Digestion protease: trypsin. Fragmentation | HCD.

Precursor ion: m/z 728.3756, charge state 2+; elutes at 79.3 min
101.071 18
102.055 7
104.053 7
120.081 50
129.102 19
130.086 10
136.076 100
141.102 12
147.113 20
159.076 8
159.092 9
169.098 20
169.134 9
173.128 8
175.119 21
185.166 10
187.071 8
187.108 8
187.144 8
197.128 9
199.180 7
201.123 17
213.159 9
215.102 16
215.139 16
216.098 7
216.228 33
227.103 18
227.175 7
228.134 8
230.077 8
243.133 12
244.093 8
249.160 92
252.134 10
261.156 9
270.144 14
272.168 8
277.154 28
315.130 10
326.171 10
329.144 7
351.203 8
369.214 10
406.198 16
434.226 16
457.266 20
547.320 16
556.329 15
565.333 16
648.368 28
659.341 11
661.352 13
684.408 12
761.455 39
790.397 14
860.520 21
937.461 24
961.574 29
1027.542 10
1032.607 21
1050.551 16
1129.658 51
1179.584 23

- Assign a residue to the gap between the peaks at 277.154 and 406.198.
  Observed difference: 129.044. Matching residue: glutamate (E). Residue mass: 129.043.

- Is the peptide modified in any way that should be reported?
  Modifications to report: none.

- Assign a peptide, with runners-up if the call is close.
  YIELFENITGEK
ID confidence: almost certain

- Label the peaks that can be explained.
  - 102.055: immonium E
- 120.081: immonium F
- 129.102: y1-H2O
- 130.086: y1-NH3
- 136.076: immonium Y
- 147.113: y1
- 249.160: a2
- 277.154: b2
- 406.198: b3
- 434.226: y4
- 661.352: y6
- 790.397: y7
- 937.461: y8
- 1050.551: y9
- 1179.584: y10

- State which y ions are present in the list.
  y1, y4, y6, y7, y8, y9 and y10.

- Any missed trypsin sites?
  None.

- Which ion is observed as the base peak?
  At m/z 136.076: immonium Y, corresponding to the immonium ion of tyrosine.